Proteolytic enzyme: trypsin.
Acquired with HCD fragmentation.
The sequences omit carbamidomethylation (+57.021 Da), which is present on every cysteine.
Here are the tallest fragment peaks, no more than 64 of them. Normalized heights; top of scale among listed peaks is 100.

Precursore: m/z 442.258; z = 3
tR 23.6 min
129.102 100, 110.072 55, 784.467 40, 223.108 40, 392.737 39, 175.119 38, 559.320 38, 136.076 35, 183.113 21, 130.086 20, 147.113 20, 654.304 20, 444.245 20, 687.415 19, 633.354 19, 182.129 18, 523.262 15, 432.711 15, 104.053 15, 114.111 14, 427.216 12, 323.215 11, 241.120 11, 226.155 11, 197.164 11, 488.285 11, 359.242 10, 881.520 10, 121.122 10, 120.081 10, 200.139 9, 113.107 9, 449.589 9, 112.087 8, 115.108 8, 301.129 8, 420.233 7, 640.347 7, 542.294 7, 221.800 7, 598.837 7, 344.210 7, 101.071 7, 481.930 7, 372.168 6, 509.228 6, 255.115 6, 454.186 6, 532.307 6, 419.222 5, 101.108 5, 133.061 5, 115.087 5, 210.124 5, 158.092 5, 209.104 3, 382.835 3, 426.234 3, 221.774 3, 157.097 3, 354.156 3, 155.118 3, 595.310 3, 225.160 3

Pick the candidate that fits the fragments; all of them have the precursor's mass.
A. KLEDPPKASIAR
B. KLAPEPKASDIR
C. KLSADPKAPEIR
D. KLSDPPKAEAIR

D, sequence KLSDPPKAEAIR. Looking at matched b and y ions, we get 4 for A, 3 for B, 3 for C and 12 for D.

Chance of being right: 0.99
Peak assignments: a1 101.108 | immonium R-NH3 112.087 | y1-NH3 158.092 | y1 175.119 | b2-NH3 225.160 | y6^2 344.210 | y3 359.242 | y7^2 392.737 | b4-H2O 426.234 | b4-NH3 427.216 | b4 444.245 | y4 488.285 | y10^2 542.294 | y5 559.320 | y11^2 598.837 | y6 687.415 | y7 784.467 | y8 881.520